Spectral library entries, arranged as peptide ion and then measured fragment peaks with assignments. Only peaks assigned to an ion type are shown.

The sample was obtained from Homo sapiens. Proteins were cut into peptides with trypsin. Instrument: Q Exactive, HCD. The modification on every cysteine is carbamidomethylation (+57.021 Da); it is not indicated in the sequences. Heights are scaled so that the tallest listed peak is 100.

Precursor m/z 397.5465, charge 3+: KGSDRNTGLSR
(647.35,1%) "y6"
(533.30,3%) "y5"
(531.77,100%) "y10++"
(523.26,6%) "y10-NH3++"
(522.76,7%) "y10-H2O++"
(503.26,11%) "y9++"
(459.74,1%) "y8++"
(432.26,5%) "y4"
(402.23,8%) "y7++"
(391.87,15%) "prec-NH3+++"
(262.15,3%) "y2"
(245.12,1%) "y2-NH3"
(175.12,6%) "y1"
Confidence in the match: almost certain, 99%

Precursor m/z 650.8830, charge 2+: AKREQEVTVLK
(1154.65,65%) "b10"
(1126.65,29%) "a10"
(1041.57,100%) "b9"
(1023.56,6%) "b9-H2O"
(1013.57,51%) "a9"
(942.50,37%) "b8"
(924.49,26%) "b8-H2O"
(914.50,6%) "a8"
(841.45,29%) "b7"
(813.46,9%) "a7"
(742.38,22%) "b6"
(714.39,4%) "a6"
(642.37,19%) "prec-NH3++"
(641.88,14%) "prec-H2O++"
(613.34,5%) "b5"
(577.83,23%) "b10++"
(568.83,6%) "b10-H2O++"
(559.38,6%) "y5"
(521.29,49%) "b9++"
(512.28,32%) "b9-H2O++"
(485.28,5%) "b4"
(471.75,58%) "b8++"
(462.75,39%) "b8-H2O++"
(460.31,13%) "y4"
(421.23,20%) "b7++"
(359.26,14%) "y3"
(260.20,82%) "y2"
(242.19,12%) "y2-H2O"
(201.12,11%) "int(VT)"
(173.13,9%) "int(VT-CO)"
(147.11,80%) "y1"
(130.09,38%) "y1-NH3"
(129.10,54%) "y1-H2O"
Confidence in the match: almost certain, 99%